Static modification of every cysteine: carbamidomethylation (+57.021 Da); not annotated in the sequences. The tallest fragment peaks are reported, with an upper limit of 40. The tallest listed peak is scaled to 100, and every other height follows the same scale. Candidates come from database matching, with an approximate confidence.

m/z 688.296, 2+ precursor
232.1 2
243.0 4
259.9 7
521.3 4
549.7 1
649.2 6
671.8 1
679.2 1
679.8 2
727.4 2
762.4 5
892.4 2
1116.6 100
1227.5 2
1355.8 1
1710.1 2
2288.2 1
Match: VCPQEIQCEGR
Probability: 99%
Alternatives: none
Modifications: only the fixed ones
Elemental formula: C54H90N18O20S2
Calculated monoisotopic mass: 1374.6020 Da
Cleavages seen: 4 of 10
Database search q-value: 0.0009
Neutral mass: 1374.577 Da
Residues the ladder does not order: V1-C2, P3-E5, C8-R11
Peak labels:
521.3	y4
649.2	y5
762.4	y6
1116.6	y9
259.9	b2
727.4	b6
243.0	b2-NH3

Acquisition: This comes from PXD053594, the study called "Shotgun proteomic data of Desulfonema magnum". The sample under study is from Desulfonema magnum str. Montpellier. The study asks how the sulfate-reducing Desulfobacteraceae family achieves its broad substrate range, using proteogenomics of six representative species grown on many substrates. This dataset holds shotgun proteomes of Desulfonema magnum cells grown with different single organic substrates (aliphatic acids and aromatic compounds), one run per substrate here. Recorded for this sample: material: cells; medium: 4-hydroxybenzoate; extract: whole-cell lysate, in-solution tryptic digest (shotgun). The peptides come from proteins digested with trypsin. Note that the instrument was Bruker Daltonics amaZon series. Fragment tolerance: 0.5 m/z.